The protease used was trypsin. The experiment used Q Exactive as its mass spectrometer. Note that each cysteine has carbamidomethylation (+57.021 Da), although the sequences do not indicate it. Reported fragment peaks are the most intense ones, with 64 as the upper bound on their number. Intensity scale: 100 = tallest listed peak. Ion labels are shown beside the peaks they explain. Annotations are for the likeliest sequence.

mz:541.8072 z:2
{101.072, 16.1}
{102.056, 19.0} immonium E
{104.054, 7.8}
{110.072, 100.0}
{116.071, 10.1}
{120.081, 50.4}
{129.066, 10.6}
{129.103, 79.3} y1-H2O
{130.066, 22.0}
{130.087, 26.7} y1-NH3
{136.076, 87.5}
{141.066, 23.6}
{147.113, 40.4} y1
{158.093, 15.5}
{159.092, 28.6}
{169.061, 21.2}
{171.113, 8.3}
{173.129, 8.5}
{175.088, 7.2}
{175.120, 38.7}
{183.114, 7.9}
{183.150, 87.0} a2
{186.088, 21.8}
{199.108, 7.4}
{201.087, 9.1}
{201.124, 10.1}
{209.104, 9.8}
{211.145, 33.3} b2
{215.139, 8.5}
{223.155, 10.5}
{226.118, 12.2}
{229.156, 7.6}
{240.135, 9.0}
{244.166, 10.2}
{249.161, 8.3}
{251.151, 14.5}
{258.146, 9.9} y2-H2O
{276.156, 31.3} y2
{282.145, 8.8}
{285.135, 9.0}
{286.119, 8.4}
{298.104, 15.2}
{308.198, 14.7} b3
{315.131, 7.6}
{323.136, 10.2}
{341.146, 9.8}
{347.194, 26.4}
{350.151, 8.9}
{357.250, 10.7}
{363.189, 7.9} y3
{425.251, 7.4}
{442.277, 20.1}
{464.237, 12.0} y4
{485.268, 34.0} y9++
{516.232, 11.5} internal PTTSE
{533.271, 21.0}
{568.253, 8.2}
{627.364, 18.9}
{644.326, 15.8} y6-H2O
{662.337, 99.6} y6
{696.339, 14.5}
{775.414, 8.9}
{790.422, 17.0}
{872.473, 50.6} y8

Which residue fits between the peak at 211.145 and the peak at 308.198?
Between the peaks lies a gap of 97.053, matching proline (P), for which the residue mass is 97.053.

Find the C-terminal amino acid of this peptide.
Lysine (K).

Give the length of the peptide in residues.
It has 10 residues.

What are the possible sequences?
LPPIPTTSEK
Match confidence: high
Other candidates: none close